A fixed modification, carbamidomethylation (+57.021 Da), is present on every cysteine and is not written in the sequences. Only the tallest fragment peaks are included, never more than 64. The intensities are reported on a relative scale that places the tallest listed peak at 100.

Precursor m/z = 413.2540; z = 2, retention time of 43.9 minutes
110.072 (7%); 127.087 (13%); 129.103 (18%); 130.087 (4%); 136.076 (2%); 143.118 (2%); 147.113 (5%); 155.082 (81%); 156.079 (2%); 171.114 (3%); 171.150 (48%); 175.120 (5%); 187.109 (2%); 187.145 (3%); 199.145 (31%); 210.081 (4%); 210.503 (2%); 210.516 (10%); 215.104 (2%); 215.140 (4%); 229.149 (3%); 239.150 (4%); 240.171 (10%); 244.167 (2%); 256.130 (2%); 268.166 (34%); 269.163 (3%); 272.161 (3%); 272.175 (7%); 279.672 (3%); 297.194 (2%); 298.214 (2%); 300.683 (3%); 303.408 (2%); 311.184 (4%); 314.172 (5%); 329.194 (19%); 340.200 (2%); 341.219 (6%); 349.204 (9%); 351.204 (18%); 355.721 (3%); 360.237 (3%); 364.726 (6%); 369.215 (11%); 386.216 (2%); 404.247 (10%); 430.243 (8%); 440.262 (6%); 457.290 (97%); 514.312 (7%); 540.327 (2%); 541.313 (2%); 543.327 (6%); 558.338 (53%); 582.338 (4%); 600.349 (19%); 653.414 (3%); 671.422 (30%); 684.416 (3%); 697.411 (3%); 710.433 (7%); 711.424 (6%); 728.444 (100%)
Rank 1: PGLTPGRK
How sure: very high, 99%
Modifications: none | Formula: C36H64N12O10 | Monoisotopic mass: 824.4868 Da | Cleavages seen: 6 of 7 | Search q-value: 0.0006 | Protein: Medium-chain specific acyl-CoA dehydrogenase, mitochondrial (Mcad, Q9VSA3) | Location: 225-232 | Organism: Drosophila melanogaster | Termini: one end was not made by the enzyme | Order not fixed by the main ion series: G6-R7
Fragment assignments: {"a2": 127.087, "y1-H2O": 129.103, "y1-NH3": 130.087, "int(GL-CO)": 143.118, "y1": 147.113, "b2": 155.082, "int(GL)": 171.114, "int(LT-CO)": 187.145, "int(LT)": 215.140, "y4++": 229.149, "a3": 240.171, "int(TPG)": 256.130, "b3": 268.166, "int(GLT)": 272.161, "y5++": 279.672, "int(PGR)": 311.184, "b7++": 340.200, "a4": 341.219, "b4-H2O": 351.204, "y7-H2O++": 355.721, "y3": 360.237, "y7++": 364.726, "b4": 369.215, "p-H2O++": 404.247, "y4-NH3": 440.262, "y4": 457.290, "y5-H2O": 540.327, "y5-NH3": 541.313, "y5": 558.338, "y6-H2O": 653.414, "y6": 671.422, "y7-H2O": 710.433, "y7-NH3": 711.424, "y7": 728.444}

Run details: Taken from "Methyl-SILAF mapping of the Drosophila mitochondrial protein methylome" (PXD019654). Source species: Drosophila melanogaster. Enzymatic digestion was performed using trypsin. For these spectra the fragmentation method was HCD.